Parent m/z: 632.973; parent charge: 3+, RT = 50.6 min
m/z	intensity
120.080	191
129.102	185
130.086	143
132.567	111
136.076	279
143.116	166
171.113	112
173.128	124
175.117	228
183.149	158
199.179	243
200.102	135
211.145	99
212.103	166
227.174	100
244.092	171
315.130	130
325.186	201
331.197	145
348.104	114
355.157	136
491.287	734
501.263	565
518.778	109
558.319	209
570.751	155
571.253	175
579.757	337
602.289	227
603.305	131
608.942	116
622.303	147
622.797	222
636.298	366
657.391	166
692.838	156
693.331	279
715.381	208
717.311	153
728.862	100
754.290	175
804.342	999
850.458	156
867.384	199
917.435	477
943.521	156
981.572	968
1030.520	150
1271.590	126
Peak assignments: 175.117 (y1); 602.289 (y4); 717.311 (y5); 804.342 (y6); 917.435 (y7); 1030.520 (y8); 754.290 (b6); 867.384 (b7); 136.076 (Y immonium)
Sequence: YSNYEPLLISDTYYR, probability 0.99
Mods: none
Elemental formula: C88H125N19O28
Theoretical neutral mass: 1895.8941 Da
Share of listed intensity explained: 26%
Bonds covered: 7 of 14
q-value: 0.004
Order taken from the database: Y1-P6, T12-Y14

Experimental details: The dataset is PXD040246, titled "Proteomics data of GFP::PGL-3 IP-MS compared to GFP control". Organism: Caenorhabditis elegans. Embryo extracts incubated with GFP-Trap beads, washed, boiled in SDS buffer, SDS-PAGE and in-gel digestion; nanoLC (C18, 73-min gradient) on Orbitrap Exploris 480 with FAIMS Pro (CV -45/-65), DDA, label-free quantification. Conditions of this sample: material: embryos; treatment: heat stress (26 °C); extract: GFP-Trap immunoprecipitation. Protein digestion was performed with trypsin. Peptides were fragmented with HCD and the spectra were recorded on Orbitrap Exploris 480.